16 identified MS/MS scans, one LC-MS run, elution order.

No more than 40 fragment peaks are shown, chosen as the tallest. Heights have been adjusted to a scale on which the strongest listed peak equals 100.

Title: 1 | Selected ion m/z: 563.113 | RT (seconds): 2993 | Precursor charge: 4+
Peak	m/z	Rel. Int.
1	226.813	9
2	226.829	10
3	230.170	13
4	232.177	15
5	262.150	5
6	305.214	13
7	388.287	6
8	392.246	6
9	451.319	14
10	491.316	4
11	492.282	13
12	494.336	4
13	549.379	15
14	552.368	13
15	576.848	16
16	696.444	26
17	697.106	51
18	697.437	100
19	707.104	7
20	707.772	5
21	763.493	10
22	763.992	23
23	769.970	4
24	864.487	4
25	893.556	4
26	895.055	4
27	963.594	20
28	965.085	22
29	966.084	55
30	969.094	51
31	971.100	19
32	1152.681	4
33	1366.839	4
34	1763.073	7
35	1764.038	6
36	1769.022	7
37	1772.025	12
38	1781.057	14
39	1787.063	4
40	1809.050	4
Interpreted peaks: 451.319 is y1+, 552.368 is y2+, 549.379 is y4++, 392.246 is b1+, 491.316 is b2+, 1152.681 is b5+, 576.848 is b5++, 305.214 is intact tag
Putative IDs:
* [+304.2071]-SVK[+304.2071]NDLK[+304.2071]TK[+304.2071] - 90%
Mods: a TMTpro tag on the N-terminus, a TMTpro tag on K3, a TMTpro tag on K7 and a TMTpro tag on K9
Calculated monoisotopic mass: 2248.4261 Da
Matched intensity: 13%
Bond coverage: 5 of 8

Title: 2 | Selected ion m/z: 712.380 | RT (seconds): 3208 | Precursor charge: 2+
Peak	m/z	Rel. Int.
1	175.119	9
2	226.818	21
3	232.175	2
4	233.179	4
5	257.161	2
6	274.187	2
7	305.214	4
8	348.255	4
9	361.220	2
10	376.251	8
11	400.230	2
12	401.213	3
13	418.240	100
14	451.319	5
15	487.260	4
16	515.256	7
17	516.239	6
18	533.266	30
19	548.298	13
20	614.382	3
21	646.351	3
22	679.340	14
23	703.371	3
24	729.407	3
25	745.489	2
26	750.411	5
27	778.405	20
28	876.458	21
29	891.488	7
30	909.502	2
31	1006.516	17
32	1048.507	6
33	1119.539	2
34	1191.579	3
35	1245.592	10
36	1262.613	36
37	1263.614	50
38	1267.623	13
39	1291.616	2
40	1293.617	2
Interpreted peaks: 175.119 is y1+, 274.187 is y2+, 361.220 is y3+, 418.240 is y4+, 533.266 is y5+, 646.351 is y6+, 876.458 is y8+, 1048.507 is y10+, 376.251 is b1+, 548.298 is b3+, 679.340 is b4+, 778.405 is b5+, 891.488 is b6+, 1006.516 is b7+, 257.161 is y2-NH3+, 400.230 is y4-H2O+, 401.213 is y4-NH3+, 515.256 is y5-H2O+, 516.239 is y5-NH3+, 348.255 is a1+, 750.411 is a5+, 703.371 is prec-H2O++, 305.214 is intact tag
Putative IDs:
* [+304.2071]-AGDMVIDGSVR - 99%
Mods: a TMTpro tag on the N-terminus
Calculated monoisotopic mass: 1422.7462 Da
Matched intensity: 64%
Bond coverage: 9 of 10

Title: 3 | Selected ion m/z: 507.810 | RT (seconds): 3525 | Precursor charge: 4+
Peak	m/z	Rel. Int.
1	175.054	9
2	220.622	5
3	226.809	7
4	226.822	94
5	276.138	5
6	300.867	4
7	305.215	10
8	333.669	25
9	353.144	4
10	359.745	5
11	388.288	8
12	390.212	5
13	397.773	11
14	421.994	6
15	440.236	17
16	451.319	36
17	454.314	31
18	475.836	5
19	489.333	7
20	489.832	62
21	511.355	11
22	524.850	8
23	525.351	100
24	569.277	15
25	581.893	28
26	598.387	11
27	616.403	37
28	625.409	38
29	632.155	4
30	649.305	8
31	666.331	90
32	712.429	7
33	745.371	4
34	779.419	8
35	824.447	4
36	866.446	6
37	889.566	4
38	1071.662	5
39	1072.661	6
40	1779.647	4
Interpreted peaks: 440.236 is y3+, 220.622 is y3++, 569.277 is y4+, 666.331 is y5+, 333.669 is y5++, 779.419 is y6+, 390.212 is y6++, 866.446 is y7+, 397.773 is b2++, 454.314 is b3++, 489.832 is b4++, 525.351 is b5++, 581.893 is b6++, 625.409 is b7++, 276.138 is y4-H2O++, 649.305 is y5-NH3+, 616.403 is b7-H2O++, 305.215 is intact tag
Putative IDs:
* [+304.2071]-K[+304.2071]GLAALSLPEHQR - 99%
Mods: a TMTpro tag on the N-terminus and a TMTpro tag on K1
Calculated monoisotopic mass: 2027.2137 Da
Matched intensity: 66%
Bond coverage: 9 of 12

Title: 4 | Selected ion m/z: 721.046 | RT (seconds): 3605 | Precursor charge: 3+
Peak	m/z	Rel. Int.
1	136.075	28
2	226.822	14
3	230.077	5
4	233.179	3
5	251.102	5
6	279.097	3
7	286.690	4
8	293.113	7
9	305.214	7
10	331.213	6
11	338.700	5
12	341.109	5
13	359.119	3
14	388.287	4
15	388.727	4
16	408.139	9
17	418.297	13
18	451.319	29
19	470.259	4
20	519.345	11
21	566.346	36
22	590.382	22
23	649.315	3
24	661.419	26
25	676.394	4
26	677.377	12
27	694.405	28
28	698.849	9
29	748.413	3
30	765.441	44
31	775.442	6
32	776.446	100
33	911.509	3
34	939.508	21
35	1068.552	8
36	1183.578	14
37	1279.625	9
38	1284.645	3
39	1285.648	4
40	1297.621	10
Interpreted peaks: 451.319 is y1+, 566.346 is y2+, 694.405 is y3+, 765.441 is y4+, 418.297 is b1+, 519.345 is b2+, 590.382 is b3+, 661.419 is b4+, 776.446 is b5+, 939.508 is b6+, 1068.552 is b7+, 1183.578 is b8+, 1297.621 is b9+, 676.394 is y3-H2O+, 677.377 is y3-NH3+, 338.700 is y3-H2O++, 748.413 is y4-NH3+, 911.509 is a6+, 230.077 is int(DN), 251.102 is int(DY-CO), 279.097 is int(DY), 293.113 is int(YE), 341.109 is int(EDN-H2O), 359.119 is int(EDN), 408.139 is int(DYE), 136.075 is imm(Y), 305.214 is intact tag
Putative IDs:
* [+304.2071]-LTAADYEDNVAQDK[+304.2071] - 99%
Mods: a TMTpro tag on the N-terminus and a TMTpro tag on K14
Calculated monoisotopic mass: 2160.1196 Da
Matched intensity: 86%
Bond coverage: 13 of 13

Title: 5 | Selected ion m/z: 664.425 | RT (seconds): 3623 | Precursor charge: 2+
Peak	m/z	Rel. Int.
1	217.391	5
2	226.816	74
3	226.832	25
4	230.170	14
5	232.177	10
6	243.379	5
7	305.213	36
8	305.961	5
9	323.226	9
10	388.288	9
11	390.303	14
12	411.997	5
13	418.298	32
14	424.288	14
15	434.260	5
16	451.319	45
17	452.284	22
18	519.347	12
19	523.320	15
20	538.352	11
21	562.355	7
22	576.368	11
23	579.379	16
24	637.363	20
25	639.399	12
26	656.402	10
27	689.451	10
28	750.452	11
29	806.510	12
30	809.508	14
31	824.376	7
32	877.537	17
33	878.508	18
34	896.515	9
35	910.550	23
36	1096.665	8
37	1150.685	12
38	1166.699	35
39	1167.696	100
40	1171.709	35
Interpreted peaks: 451.319 is y1+, 538.352 is y2+, 639.399 is y3+, 809.508 is y5+, 910.550 is y6+, 418.298 is b1+, 519.347 is b2+, 576.368 is b3+, 689.451 is b4+, 877.537 is b6+, 390.303 is a1+, 305.213 is intact tag
Putative IDs:
* [+304.2071]-ITGLTSK[+304.2071] - 99%
Mods: a TMTpro tag on the N-terminus and a TMTpro tag on K7
Calculated monoisotopic mass: 1326.8368 Da
Matched intensity: 31%
Bond coverage: 6 of 6

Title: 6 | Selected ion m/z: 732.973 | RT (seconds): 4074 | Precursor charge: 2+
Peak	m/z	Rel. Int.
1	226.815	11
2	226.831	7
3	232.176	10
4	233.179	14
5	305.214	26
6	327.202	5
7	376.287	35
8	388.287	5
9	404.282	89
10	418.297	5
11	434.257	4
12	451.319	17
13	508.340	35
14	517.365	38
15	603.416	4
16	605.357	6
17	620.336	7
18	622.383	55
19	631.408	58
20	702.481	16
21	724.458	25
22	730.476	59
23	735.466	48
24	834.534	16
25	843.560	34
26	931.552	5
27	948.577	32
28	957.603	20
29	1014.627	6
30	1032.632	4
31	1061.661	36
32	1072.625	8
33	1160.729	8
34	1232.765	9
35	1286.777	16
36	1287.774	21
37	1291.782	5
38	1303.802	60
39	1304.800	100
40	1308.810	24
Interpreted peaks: 451.319 is y1+, 508.340 is y2+, 622.383 is y3+, 735.466 is y4+, 834.534 is y5+, 948.577 is y6+, 1061.661 is y7+, 404.282 is b1+, 517.365 is b2+, 631.408 is b3+, 730.476 is b4+, 843.560 is b5+, 957.603 is b6+, 1014.627 is b7+, 605.357 is y3-NH3+, 931.552 is y6-NH3+, 376.287 is a1+, 603.416 is a3+, 702.481 is a4+, 724.458 is prec-NH3++, 327.202 is int(INV), 305.214 is intact tag
Putative IDs:
* [+304.2071]-VINVINGK[+304.2071] - 99%
Mods: a TMTpro tag on the N-terminus and a TMTpro tag on K8
Calculated monoisotopic mass: 1463.9321 Da
Matched intensity: 68%
Bond coverage: 7 of 7

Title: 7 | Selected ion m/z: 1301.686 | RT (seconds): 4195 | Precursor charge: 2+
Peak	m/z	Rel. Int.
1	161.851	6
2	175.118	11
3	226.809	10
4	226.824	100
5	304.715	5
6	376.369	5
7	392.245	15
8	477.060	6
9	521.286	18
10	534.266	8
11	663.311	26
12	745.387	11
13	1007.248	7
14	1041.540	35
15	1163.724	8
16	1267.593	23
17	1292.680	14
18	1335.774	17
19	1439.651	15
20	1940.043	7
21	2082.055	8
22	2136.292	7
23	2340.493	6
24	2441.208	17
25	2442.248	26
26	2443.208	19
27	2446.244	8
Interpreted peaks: 175.118 is y1+, 534.266 is y4+, 663.311 is y5+, 1267.593 is y10+, 1439.651 is y12+, 2082.055 is y15+, 1041.540 is y15++, 392.245 is b1+, 521.286 is b2+, 1163.724 is b5+, 1335.774 is b7+, 1940.043 is b12+, 1292.680 is prec-H2O++
Putative IDs:
* [+304.2071]-SEPIK[+304.2071]GDVLNYDEVMER - 90%
Mods: a TMTpro tag on the N-terminus and a TMTpro tag on K5
Calculated monoisotopic mass: 2601.3605 Da
Matched intensity: 47%
Bond coverage: 7 of 16

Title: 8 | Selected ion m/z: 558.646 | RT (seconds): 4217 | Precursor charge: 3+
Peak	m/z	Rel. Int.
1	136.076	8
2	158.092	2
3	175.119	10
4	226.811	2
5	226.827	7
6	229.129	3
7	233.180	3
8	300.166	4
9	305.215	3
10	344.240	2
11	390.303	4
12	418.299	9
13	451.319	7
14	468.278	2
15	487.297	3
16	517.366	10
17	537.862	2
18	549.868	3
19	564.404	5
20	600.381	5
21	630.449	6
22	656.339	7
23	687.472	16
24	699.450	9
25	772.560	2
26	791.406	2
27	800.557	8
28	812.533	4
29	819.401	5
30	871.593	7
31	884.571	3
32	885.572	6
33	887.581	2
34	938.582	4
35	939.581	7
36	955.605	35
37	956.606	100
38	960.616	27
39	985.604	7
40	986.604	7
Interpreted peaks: 451.319 is y1+, 564.404 is y2+, 468.278 is b1+, 656.339 is b3+, 819.401 is b4+, 791.406 is a4+, 136.076 is imm(Y), 305.215 is intact tag
Putative IDs:
* [+304.2071]-YMGYYQLK[+304.2071] - 90%
Mods: a TMTpro tag on the N-terminus and a TMTpro tag on K8
Calculated monoisotopic mass: 1672.9144 Da
Matched intensity: 11%
Bond coverage: 5 of 7
Probable co-eluting peptide: [+304.2071]-LVIGIAAR (2+), giving 175.119 is y1+, 487.297 is y5+, 517.366 is b2+, 600.381 is y6+, 630.449 is b3+, 687.472 is b4+, 699.450 is y7+, 800.557 is b5+, 871.593 is b6+

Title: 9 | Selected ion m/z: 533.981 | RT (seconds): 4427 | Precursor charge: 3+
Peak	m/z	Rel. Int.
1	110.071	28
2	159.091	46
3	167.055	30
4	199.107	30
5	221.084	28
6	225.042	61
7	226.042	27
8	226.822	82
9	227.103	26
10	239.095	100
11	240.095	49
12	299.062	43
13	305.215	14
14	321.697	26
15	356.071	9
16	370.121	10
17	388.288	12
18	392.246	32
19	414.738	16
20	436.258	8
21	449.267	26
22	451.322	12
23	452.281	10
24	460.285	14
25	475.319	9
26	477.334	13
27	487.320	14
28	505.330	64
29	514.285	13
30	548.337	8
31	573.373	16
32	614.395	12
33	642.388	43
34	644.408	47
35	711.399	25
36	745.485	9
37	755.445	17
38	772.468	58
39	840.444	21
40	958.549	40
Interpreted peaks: 460.285 is y4+, 573.373 is y5+, 644.408 is y6+, 772.468 is y7+, 958.549 is y8+, 392.246 is b1+, 505.330 is b2+, 642.388 is b3+, 321.697 is b3++, 414.738 is b4++, 514.285 is b6++, 755.445 is y7-NH3+, 487.320 is b2-H2O+, 477.334 is a2+, 614.395 is a3+, 110.071 is imm(H), 159.091 is imm(W), 305.215 is intact tag
Putative IDs:
* [+304.2071]-SLHWQALLTAR - 99%
Mods: a TMTpro tag on the N-terminus
Calculated monoisotopic mass: 1598.9218 Da
Matched intensity: 45%
Bond coverage: 7 of 10

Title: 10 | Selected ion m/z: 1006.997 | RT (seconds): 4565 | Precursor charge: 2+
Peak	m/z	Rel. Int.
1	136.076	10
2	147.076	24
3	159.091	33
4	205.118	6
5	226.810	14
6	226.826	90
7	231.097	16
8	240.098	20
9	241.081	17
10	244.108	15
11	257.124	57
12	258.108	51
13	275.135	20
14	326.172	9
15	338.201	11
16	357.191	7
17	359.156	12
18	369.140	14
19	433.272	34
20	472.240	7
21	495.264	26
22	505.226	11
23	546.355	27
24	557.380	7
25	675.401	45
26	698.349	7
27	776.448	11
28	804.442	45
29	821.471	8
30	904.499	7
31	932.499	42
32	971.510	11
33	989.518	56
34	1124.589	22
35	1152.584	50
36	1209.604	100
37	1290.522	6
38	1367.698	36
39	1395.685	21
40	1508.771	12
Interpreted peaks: 147.076 is y1+, 275.135 is y2+, 505.226 is y4+, 433.272 is b1+, 546.355 is b2+, 675.401 is b3+, 804.442 is b4+, 932.499 is b5+, 989.518 is b6+, 1152.584 is b7+, 1209.604 is b8+, 1395.685 is b9+, 1508.771 is b10+, 257.124 is y2-H2O+, 258.108 is y2-NH3+, 971.510 is b6-H2O+, 776.448 is a4+, 904.499 is a5+, 1124.589 is a7+, 1367.698 is a9+, 231.097 is int(TE), 244.108 is int(GW), 357.191 is int(GWL), 359.156 is int(TEQ), 472.240 is int(LTEQ), 136.076 is imm(Y), 159.091 is imm(W)
Putative IDs:
* [+304.2071]-QLEEQGYGWLTEQQ - 99%
Mods: a TMTpro tag on the N-terminus
Calculated monoisotopic mass: 2011.9812 Da
Matched intensity: 77%
Bond coverage: 12 of 13

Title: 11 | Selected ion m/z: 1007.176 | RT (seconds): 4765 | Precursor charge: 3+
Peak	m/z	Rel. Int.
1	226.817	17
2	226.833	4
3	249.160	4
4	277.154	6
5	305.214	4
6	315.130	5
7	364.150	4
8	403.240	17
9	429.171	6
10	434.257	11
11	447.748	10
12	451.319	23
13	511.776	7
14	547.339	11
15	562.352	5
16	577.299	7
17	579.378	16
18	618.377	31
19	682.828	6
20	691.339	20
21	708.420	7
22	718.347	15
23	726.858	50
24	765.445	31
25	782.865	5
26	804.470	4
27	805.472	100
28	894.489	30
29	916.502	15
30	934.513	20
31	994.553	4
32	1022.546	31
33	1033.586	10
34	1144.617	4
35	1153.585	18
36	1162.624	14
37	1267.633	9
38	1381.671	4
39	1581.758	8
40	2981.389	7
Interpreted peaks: 451.319 is y1+, 579.378 is y2+, 708.420 is y3+, 805.472 is y4+, 403.240 is y4++, 934.513 is y5+, 1033.586 is y6+, 1162.624 is y7+, 434.257 is b1+, 547.339 is b2+, 618.377 is b3+, 765.445 is b4+, 894.489 is b5+, 1022.546 is b6+, 1153.585 is b7+, 1267.633 is b8+, 1381.671 is b9+, 1581.758 is b11+, 562.352 is y2-NH3+, 916.502 is y5-H2O+, 1144.617 is y7-H2O+, 994.553 is a6+, 249.160 is int(YI-CO), 277.154 is int(YI), 315.130 is int(NAE), 364.150 is int(AEY), 429.171 is int(NNAE), 305.214 is intact tag
Putative IDs:
* [+304.2071]-ELAFEQMNNAEYIEVEPEQK[+304.2071] - 99%
Mods: a TMTpro tag on the N-terminus and a TMTpro tag on K20
Calculated monoisotopic mass: 3018.5141 Da
Matched intensity: 75%
Bond coverage: 17 of 19

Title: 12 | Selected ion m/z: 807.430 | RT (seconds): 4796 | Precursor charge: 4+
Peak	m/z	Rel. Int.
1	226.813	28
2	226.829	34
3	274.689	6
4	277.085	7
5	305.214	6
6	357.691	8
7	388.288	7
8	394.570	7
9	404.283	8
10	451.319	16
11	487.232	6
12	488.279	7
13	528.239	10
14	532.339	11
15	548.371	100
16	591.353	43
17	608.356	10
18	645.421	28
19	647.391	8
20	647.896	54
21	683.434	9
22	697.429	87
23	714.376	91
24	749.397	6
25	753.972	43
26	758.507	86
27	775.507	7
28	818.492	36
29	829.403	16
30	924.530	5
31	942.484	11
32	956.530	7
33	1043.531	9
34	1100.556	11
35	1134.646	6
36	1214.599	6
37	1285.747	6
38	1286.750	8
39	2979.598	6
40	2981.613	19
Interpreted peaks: 488.279 is y4+, 714.376 is y6+, 357.691 is y6++, 829.403 is y7+, 942.484 is y8+, 1043.531 is y9+, 1100.556 is y10+, 1214.599 is y11+, 749.397 is b4+, 591.353 is b5++, 647.896 is b6++, 697.429 is b7++, 753.972 is b8++, 818.492 is b9++, 956.530 is b11++, 277.085 is int(EM[+15.9949]), 305.214 is intact tag
Putative IDs:
* [+304.2071]-TDLDK[+304.2071]LVIEM[+15.9949]ETNGTIDPEEAIR - 99%
Mods: a TMTpro tag on the N-terminus, a TMTpro tag on K5 and oxidation on M10
Calculated monoisotopic mass: 3225.6936 Da
Matched intensity: 51%
Bond coverage: 14 of 22

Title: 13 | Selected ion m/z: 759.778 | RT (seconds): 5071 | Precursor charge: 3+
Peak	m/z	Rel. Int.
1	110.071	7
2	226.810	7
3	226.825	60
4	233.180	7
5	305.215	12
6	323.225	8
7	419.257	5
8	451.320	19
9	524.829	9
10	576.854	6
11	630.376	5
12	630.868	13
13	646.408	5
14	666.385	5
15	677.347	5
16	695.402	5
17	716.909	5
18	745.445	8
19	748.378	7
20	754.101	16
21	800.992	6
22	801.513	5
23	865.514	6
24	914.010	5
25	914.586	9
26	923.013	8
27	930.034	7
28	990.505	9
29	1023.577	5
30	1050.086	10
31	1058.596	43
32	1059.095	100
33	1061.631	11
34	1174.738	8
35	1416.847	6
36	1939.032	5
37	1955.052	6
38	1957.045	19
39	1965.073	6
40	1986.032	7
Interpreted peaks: 451.320 is y1+, 914.586 is y5+, 1174.738 is y7+, 1416.847 is y9+, 800.992 is y11++, 865.514 is y12++, 930.034 is y13++, 419.257 is b1+, 677.347 is b3+, 748.378 is b4+, 990.505 is b6+, 914.010 is b13++, 754.101 is prec-NH3+++, 110.071 is imm(H), 305.215 is intact tag
Putative IDs:
* [+304.2071]-NEEALELLFGHLRK[+304.2071] - 99%
Mods: a TMTpro tag on the N-terminus and a TMTpro tag on K14
Calculated monoisotopic mass: 2276.3138 Da
Matched intensity: 26%
Bond coverage: 9 of 13

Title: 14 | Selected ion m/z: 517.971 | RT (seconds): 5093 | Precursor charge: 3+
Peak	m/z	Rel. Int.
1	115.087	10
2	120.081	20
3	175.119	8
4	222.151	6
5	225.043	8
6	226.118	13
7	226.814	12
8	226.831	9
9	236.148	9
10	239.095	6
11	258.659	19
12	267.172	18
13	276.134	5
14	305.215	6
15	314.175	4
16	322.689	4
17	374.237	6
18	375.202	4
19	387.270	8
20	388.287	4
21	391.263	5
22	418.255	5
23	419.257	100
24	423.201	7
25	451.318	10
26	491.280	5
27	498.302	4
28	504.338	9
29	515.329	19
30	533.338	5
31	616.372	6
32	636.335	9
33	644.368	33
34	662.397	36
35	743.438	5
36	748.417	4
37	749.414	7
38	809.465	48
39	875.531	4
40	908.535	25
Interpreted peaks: 175.119 is y1+, 387.270 is y3+, 515.329 is y4+, 662.397 is y5+, 809.465 is y6+, 908.535 is y7+, 419.257 is b1+, 644.368 is b3+, 743.438 is b4+, 498.302 is b2-H2O+, 391.263 is a1+, 616.372 is a3+, 226.118 is int(PQ), 276.134 is int(FQ), 375.202 is int(QVF), 423.201 is int(FFQ), 120.081 is imm(F), 305.215 is intact tag
Putative IDs:
* [+304.2071]-NPQVFFQVLR - 99%
Mods: a TMTpro tag on the N-terminus
Calculated monoisotopic mass: 1550.8894 Da
Matched intensity: 67%
Bond coverage: 7 of 9

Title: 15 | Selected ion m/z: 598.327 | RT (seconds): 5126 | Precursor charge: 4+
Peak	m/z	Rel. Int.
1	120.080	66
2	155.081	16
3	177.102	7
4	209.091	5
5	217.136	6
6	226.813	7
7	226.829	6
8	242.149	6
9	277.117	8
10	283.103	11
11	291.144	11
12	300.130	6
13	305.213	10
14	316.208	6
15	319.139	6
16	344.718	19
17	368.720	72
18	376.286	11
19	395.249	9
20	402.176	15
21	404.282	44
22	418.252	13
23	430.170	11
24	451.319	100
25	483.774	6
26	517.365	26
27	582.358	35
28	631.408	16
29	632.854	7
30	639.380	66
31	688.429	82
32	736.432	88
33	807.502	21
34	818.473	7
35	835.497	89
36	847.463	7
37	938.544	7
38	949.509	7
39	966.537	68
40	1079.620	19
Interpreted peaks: 451.319 is y1+, 582.358 is y2+, 639.380 is y3+, 736.432 is y4+, 368.720 is y4++, 404.282 is b1+, 517.365 is b2+, 631.408 is b3+, 688.429 is b4+, 835.497 is b5+, 966.537 is b6+, 1079.620 is b7+, 847.463 is y5-H2O+, 818.473 is b5-NH3+, 949.509 is b6-NH3+, 376.286 is a1+, 807.502 is a5+, 938.544 is a6+, 155.081 is int(PG), 242.149 is int(IQ), 277.117 is int(FE), 300.130 is int(QGGG), 319.139 is int(NGF), 120.080 is imm(F), 305.213 is intact tag
Putative IDs:
* [+304.2071]-VINGFMIQGGGFEPGMK[+304.2071] - 99%
Mods: a TMTpro tag on the N-terminus and a TMTpro tag on K17
Calculated monoisotopic mass: 2389.2783 Da
Matched intensity: 86%
Bond coverage: 11 of 16

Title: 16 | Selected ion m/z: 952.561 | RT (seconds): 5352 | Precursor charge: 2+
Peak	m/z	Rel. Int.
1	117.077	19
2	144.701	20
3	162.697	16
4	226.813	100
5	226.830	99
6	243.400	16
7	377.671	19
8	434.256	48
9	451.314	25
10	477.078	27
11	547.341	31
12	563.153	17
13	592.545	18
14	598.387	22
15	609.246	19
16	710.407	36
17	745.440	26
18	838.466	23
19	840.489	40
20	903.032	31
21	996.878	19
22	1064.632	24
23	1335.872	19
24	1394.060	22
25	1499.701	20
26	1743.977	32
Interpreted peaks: 451.314 is y1+, 598.387 is y2+, 840.489 is y4+, 434.256 is b1+, 547.341 is b2+, 710.407 is b3+, 838.466 is b4+, 1064.632 is b6+
Putative IDs:
* [+304.2071]-EIYQLINQFK[+304.2071] - 99%
Mods: a TMTpro tag on the N-terminus and a TMTpro tag on K10
Calculated monoisotopic mass: 1903.1064 Da
Matched intensity: 32%
Bond coverage: 7 of 9

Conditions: The protein sample was treated with trypsin for digestion. Data acquired on Orbitrap Fusion Lumos.